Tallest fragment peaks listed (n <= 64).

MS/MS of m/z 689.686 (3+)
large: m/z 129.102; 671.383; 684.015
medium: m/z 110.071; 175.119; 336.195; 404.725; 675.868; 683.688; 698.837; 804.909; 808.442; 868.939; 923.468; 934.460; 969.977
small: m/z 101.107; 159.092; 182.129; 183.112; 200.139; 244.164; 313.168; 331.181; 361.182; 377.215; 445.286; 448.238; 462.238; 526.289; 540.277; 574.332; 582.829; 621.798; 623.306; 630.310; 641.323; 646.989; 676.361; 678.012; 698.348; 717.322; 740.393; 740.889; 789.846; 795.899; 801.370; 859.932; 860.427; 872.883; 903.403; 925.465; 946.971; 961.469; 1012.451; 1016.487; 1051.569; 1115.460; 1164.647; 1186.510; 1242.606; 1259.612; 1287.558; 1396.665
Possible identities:
#1 KAMQEEWLKDHPEAAKR (confidence 99%)
Mods: none
Chemical formula: C90H143N27O27S
Share of listed intensity explained: 81%
Bonds covered: 14 of 16
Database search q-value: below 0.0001
Precursor neutral mass: 2066.036 Da
Fragment ions:
  175.12 y1
  445.29 y4
  574.33 y5
  671.38 y6
  336.20 y6^2+
  808.44 y7
  404.73 y7^2+
  923.47 y8
  462.24 y8^2+
  1051.57 y9
  526.29 y9^2+
  1164.65 y10
  582.83 y10^2+
  675.87 y11^2+
  740.39 y12^2+
  804.91 y13^2+
  868.94 y14^2+
  934.46 y15^2+
  623.31 y15^3+
  969.98 y16^2+
  646.99 y16^3+
  200.14 b2
  331.18 b3
  717.32 b6
  903.40 b7
  1016.49 b8
  1259.61 b10
  630.31 b10^2+
  1396.67 b11
  698.84 b11^2+
  946.97 b16^2+
  795.90 y13-H2O^2+
  859.93 y14-H2O^2+
  860.43 y14-NH3^2+
  961.47 y16-NH3^2+
  182.13 b2-H2O
  183.11 b2-NH3
  313.17 b3-H2O
  621.80 b10-NH3^2+
  101.11 a1
  683.69 precursor-H2O^3+
  684.02 precursor-NH3^3+
  110.07 immonium H
  159.09 immonium W
  740.89 y12^2+ M+1
Probably co-isolated: LRKCQNCGSSTPGHTACPNCGTYTTR [z=4] - y3 377.22, y4 540.28, y5 641.32, y6 698.35, y9 1012.45, y10 1115.46

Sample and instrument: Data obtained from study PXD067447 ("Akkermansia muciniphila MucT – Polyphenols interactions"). The sample was obtained from Akkermansia muciniphila ATCC BAA-835. The enzyme used for digestion was trypsin. Instrument: Orbitrap Exploris 480, HCD.